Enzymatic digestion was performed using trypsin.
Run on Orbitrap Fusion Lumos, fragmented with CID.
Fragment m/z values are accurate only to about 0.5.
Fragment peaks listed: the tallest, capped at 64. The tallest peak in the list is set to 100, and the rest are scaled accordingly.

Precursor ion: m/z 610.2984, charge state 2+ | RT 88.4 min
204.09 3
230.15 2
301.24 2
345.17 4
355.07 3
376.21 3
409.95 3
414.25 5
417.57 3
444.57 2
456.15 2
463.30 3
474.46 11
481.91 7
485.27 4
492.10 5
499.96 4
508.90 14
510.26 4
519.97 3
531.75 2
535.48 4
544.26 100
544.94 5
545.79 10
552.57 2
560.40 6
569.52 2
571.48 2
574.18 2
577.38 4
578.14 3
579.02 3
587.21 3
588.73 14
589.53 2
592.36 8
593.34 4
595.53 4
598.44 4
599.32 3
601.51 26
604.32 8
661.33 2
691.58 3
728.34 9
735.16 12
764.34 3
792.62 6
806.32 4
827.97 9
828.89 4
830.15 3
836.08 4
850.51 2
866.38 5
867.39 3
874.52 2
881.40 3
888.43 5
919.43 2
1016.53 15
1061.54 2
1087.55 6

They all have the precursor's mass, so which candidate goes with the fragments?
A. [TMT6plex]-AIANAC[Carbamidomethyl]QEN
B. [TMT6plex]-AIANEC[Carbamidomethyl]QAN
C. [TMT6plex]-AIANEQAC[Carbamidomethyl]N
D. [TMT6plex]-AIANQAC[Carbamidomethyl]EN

[TMT6plex]-AIANEC[Carbamidomethyl]QAN, listed as B. Matching b and y ions: 9 for A, 13 for B, 10 for C and 8 for D.

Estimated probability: 99%
Annotation:
601.51	p-H2O 2+
1016.53	b7
735.16	y6
728.34	b5
1087.55	b8
888.43	b6
492.10	y4
414.25	b2
806.32	y7
485.27	b3
204.09	y2
919.43	y8
301.24	b1